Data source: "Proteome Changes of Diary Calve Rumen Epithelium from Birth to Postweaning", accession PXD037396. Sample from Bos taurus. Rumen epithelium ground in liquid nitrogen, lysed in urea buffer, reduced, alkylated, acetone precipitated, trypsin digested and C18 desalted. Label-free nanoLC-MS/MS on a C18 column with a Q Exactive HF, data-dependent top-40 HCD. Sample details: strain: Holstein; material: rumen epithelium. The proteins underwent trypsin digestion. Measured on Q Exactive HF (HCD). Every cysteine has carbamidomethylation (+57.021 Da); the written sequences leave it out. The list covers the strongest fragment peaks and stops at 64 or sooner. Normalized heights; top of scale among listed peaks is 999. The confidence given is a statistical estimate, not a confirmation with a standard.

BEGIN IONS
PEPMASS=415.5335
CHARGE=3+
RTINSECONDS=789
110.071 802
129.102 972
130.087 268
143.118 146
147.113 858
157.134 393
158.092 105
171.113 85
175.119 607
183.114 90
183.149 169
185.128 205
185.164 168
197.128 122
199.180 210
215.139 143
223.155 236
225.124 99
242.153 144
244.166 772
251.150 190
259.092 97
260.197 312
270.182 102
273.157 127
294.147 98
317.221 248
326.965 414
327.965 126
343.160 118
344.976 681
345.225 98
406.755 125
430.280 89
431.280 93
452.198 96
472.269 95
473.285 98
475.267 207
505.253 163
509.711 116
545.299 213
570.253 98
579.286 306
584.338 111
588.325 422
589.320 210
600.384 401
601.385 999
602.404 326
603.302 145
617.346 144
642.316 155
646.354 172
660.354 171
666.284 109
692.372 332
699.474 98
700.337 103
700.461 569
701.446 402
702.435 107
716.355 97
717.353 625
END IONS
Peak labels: imm(H) at 110.071 | y1-NH3 at 158.092 | y1 at 175.119 | a2 at 199.180 | y7²⁺ at 452.198 | y4 at 505.253 | y8²⁺ at 509.711 | y5 at 642.316
Candidates:
* LLDTCHQAMR [90%]
Mods: only the fixed ones
Calculated mass: 1243.5802 Da
Explained intensity: 14%
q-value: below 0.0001
From protein: 1-acyl-sn-glycerol-3-phosphate acyltransferase (AGPAT2, A0AAA9SAV7)
Residues: 361-370
Stretches of unproven order: T4-C5, Q7-M9